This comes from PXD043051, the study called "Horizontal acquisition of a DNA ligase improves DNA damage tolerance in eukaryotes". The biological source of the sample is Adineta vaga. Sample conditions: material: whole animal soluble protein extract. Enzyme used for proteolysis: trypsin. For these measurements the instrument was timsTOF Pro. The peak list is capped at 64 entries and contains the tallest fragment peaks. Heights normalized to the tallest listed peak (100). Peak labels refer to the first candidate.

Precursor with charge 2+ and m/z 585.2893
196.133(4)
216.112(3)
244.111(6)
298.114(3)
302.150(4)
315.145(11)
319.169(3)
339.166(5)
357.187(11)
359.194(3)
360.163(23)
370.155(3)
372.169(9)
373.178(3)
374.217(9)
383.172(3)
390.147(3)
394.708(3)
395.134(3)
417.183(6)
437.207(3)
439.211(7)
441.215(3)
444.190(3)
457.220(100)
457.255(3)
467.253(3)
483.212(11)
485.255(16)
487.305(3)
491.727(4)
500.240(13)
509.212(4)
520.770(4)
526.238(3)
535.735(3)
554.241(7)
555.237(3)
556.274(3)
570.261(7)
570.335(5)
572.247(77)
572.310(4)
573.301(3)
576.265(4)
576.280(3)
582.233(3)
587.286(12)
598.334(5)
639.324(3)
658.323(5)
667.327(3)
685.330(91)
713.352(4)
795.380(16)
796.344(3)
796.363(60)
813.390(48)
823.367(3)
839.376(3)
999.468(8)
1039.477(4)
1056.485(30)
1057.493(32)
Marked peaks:
y3 +FGH: 360.163
y4 +P: 457.220
y5 +D: 572.247
y6 +I: 685.330
y7 +Q: 813.390
y8 +W: 999.468
y8^2: 500.240
y9 +G: 1056.485
b3 +LGW: 357.187
b4 +Q: 485.255
b5 +I: 598.334
b6 +D: 713.352
y4-H2O: 439.211
y5-H2O: 554.241
y6-H2O: 667.327
y7-H2O: 795.380
y7-NH3: 796.363
y8-NH3^2: 491.727
y9-NH3: 1039.477
a4: 457.255
a5: 570.335
p-H2O^2: 576.280
int. PFG: 302.150
int. WQ: 315.145
int. GWQ: 372.169
y9 iso1: 1057.493
Matches: {"LGWQIDPFGH": "50%", "IGWQIDPFGH": "50%"}
Leucine and isoleucine cannot be told apart here.
Precursor neutral mass: 1168.564 Da